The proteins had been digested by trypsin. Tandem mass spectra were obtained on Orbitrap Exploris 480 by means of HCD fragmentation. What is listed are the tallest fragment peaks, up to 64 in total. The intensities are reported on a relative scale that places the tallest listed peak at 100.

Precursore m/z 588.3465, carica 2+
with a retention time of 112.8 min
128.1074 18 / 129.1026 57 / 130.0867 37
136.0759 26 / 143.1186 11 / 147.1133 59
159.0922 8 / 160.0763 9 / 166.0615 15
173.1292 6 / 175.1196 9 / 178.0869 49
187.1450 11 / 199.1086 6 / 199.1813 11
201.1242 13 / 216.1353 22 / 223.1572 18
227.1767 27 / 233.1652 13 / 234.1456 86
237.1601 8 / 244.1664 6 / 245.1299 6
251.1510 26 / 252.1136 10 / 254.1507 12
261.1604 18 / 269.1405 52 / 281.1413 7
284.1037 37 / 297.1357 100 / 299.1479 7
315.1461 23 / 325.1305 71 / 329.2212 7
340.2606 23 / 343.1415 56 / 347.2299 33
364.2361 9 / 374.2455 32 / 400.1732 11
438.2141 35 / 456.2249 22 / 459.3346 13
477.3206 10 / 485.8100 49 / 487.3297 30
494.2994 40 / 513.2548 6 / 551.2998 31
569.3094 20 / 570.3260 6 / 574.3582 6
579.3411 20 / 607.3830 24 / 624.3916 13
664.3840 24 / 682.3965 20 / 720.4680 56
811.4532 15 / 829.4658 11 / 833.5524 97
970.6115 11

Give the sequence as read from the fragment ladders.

At charge 2+, a precursor m/z of 588.3465 gives a neutral mass of 1174.678 Da.

The y ions, taken from the C-terminus, build up from water plus a proton (19.018):
y1 147.1133: +128.0955 = K
y2 234.1456: +87.0323 = S
y3 347.2299: +113.0843 = L/I
y4 494.2994: +147.0695 = F
y5 607.3830: +113.0836 = L/I
y6 720.4680: +113.0850 = L/I
y7 833.5524: +113.0844 = L/I
y8 970.6115: +137.0591 = H
Delta mass, final y ion to intact peptide (MH+): 205.07 = Y with the terminal +42.01

b-ion series, N-terminus onward, starting at 1.007 (a proton):
b(n) 343.1415: +342.1342 = a gap, left open
b(n) 456.2249: +113.0834 = L/I
b(n) 569.3094: +113.0845 = L/I
b(n) 682.3965: +113.0871 = L/I
b(n) 829.4658: +147.0693 = F
Gap between the last b ion and the whole peptide (MH+, less water): 328.21 = a gap, left open

Spectrum assigned to [Acetyl]-YHLLIFLSK (calc. 1174.675 Da). Caveat: nothing in these steps tells L from I.

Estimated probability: 85%
Ions assigned: y1 +K (147.1133); y2 +S (234.1456); y3 +L (347.2299); y4 +F (494.2994); y5 +I (607.3830); y6 +L (720.4680); y7 +L (833.5524); y8 +H (970.6115); y8++ (485.8100); b2 +[Acetyl]-YH (343.1415); b3 +L (456.2249); b4 +L (569.3094); b5 +I (682.3965); b6 +F (829.4658); y1-H2O (129.1026); y1-NH3 (130.0867); y2-H2O (216.1353); y3-H2O (329.2212); b2-H2O (325.1305); b3-H2O (438.2141); b4-H2O (551.2998); b5-H2O (664.3840); b6-H2O (811.4532); a1 (178.0869); a2 (315.1461); parent-H2O++ (579.3411); internal LS-CO (173.1292); internal LL-CO (199.1813); internal LS (201.1242); internal HL-CO (223.1572); internal LL (227.1767); internal IF-CO (233.1652); internal HL (251.1510); internal IF (261.1604); internal LLI (340.2606); internal HLL (364.2361); internal LIF (374.2455); internal HLLI (477.3206); internal LLIF (487.3297); imm(Y) (136.0759)